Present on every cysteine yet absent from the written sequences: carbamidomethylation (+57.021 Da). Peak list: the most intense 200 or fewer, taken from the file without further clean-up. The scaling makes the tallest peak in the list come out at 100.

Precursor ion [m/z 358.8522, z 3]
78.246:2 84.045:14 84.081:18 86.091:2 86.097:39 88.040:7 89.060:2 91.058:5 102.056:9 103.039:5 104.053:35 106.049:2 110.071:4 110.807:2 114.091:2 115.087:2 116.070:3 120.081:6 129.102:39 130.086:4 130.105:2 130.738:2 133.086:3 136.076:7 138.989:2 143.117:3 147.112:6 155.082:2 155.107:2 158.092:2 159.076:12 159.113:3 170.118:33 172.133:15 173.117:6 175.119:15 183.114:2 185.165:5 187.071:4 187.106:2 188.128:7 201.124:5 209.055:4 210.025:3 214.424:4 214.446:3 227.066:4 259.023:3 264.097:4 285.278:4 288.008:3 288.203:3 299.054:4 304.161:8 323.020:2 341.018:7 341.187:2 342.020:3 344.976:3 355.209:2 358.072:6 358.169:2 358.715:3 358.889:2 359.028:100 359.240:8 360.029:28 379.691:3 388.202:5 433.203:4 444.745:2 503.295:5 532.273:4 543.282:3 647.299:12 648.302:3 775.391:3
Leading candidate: DALKDVEER
Chance of being right: 99%
PTMs: none; Formula: C44H75N13O18; Calculated monoisotopic mass: 1073.5353 Da; Mass error: -0.5 ppm; Explained intensity: 28%; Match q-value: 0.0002; Residues the ladder does not order: D1-A2
What each peak is:
- 175.119: y1
- 304.161: y2
- 433.203: y3
- 532.273: y4
- 647.299: y5
- 775.391: y6
- 388.202: y6++
- 444.745: y7++
- 187.071: b2
- 543.282: b5
- 158.092: y1-NH3
- 379.691: y6-NH3++
- 88.040: a1
- 159.076: a2
- 84.045: imm. E-H2O
- 84.081: imm. K-NH3
- 86.097: imm. L/I
- 102.056: imm. E
- 648.302: y5 iso1

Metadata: Taxon: Homo sapiens. Sample conditions: strain: Saos-2; material: cells; extract: co-immunoprecipitate. Digest: trypsin. The spectra come from Q Exactive HF, and fragmentation was by HCD.